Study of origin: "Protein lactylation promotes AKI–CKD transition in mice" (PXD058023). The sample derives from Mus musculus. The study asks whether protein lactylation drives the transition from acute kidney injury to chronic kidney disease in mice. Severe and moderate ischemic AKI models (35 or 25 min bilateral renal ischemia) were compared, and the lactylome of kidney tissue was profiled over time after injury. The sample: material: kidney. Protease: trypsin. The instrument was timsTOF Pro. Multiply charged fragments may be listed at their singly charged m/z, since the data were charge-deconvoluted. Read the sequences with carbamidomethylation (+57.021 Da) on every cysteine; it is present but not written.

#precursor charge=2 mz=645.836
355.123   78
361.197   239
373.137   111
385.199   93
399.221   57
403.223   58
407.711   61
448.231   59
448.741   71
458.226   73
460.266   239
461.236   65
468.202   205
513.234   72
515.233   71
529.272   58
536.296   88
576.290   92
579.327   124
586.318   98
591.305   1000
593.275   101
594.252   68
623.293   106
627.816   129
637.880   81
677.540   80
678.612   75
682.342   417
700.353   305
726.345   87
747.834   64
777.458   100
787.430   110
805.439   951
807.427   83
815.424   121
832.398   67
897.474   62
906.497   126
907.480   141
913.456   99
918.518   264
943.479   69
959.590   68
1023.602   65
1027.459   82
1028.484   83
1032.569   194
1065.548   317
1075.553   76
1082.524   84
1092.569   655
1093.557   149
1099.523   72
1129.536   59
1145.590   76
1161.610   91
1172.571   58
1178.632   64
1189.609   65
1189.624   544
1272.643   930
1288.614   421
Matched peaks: 361.197 y2 +WR, 460.266 y3 +V, 591.305 y4 +M, 805.439 y5 +K[+86.0368], 403.223 y5++, 918.518 y6 +L, 1032.569 y7 +N, 1161.610 y8 +E, 373.137 b3 +EEN, 700.353 b5 +LK[+86.0368], 355.123 b3-H2O, 468.202 b4-H2O, 682.342 b5-H2O, 1099.523 b8-NH3
ID: EENLK[+86.0368]MVWR
ID confidence: 90%
Other candidates: none close
Formula: C57H91N15O17S
Theoretical neutral mass: 1289.6438 Da
Bonds covered: 7 of 8
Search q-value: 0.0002
Organism: Mus musculus
Observed mass: 1289.657 Da
Order not shown by the fragments: W8-R9